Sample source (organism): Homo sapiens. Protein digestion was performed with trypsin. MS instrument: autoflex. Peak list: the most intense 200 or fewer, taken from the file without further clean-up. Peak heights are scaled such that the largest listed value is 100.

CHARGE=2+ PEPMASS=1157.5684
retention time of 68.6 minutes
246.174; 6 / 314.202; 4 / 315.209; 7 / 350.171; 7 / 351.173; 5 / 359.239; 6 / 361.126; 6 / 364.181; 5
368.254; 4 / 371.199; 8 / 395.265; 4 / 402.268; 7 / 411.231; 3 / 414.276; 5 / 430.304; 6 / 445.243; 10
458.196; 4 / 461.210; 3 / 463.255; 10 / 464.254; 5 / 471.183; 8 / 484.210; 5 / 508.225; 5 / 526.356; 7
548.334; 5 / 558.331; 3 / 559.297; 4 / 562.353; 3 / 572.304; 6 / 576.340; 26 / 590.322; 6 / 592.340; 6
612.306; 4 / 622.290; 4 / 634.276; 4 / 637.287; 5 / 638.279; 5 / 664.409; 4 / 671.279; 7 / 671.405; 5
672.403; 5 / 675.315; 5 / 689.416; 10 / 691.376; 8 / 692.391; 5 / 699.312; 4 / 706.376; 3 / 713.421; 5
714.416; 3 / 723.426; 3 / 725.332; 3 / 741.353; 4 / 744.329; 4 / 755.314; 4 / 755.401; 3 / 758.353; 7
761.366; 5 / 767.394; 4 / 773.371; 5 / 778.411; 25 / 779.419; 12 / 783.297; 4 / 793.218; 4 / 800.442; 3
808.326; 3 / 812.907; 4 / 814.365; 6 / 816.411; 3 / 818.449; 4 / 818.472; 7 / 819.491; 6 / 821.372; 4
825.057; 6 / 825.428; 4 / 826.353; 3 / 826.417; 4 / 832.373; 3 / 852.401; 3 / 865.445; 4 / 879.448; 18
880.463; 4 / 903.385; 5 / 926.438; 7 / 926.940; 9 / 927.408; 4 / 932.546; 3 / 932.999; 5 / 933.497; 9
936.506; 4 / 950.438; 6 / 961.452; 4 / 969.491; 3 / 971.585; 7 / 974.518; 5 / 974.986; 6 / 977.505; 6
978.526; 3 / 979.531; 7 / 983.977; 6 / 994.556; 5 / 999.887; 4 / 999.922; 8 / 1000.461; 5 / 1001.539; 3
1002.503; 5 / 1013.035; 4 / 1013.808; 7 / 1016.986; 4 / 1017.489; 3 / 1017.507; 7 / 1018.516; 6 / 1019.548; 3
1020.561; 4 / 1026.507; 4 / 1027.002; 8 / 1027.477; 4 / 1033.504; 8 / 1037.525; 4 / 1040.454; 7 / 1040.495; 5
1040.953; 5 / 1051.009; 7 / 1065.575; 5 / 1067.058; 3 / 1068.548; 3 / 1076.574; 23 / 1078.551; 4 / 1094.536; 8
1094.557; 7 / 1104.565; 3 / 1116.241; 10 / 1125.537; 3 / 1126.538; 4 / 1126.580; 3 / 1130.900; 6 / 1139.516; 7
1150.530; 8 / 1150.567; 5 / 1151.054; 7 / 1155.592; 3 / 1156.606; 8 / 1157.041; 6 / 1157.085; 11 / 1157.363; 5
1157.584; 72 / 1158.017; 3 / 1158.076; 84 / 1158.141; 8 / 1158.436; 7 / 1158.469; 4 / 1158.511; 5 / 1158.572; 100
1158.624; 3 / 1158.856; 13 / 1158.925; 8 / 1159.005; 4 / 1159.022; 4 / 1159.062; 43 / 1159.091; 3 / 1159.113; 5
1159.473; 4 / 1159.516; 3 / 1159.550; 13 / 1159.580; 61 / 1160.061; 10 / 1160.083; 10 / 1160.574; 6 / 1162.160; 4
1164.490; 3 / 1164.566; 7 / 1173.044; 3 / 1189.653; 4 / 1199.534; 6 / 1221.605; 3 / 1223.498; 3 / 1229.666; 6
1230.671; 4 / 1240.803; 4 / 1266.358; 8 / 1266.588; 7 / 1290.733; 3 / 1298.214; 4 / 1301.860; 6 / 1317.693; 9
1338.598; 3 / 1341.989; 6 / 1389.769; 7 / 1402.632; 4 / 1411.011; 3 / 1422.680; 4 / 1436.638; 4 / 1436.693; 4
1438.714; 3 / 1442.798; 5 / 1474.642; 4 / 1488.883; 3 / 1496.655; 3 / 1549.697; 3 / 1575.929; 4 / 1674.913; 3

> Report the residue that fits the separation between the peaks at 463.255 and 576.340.
The two peaks differ by 113.085; this matches leucine or isoleucine (L/I), residue mass 113.084.

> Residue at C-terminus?
That is lysine (K).

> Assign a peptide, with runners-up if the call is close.
1. VYSLLLEDC[Carbamidomethyl]QDVTSTC[Carbamidomethyl]LAVK [0.99]

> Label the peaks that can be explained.
- b3, 350.171
- y4, 430.304
- b4-H2O, 445.243
- b4, 463.255
- b5-H2O, 558.331
- b5, 576.340
- y5, 590.322
- b6-H2O, 671.405
- b6, 689.416
- y6, 691.376
- y7, 778.411
- y7 iso1, 779.419
- b7-H2O, 800.442
- b7, 818.472
- y8, 879.448
- y16^2, 926.438
- y16^2 iso1, 926.940
- b8, 933.497
- y9, 978.526
- y18-H2O^2, 1017.507
- y18^2, 1026.507
- y18^2 iso1, 1027.002
- y11, 1221.605
- y13, 1496.655

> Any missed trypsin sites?
The peptide contains none.

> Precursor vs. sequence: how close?
Calculated m/z: 1157.5689; error: -0.4 ppm.

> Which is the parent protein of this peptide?
Constitutive coactivator of peroxisome proliferator-activated receptor gamma (FAM120B, Q96EK7), residues 629 to 648.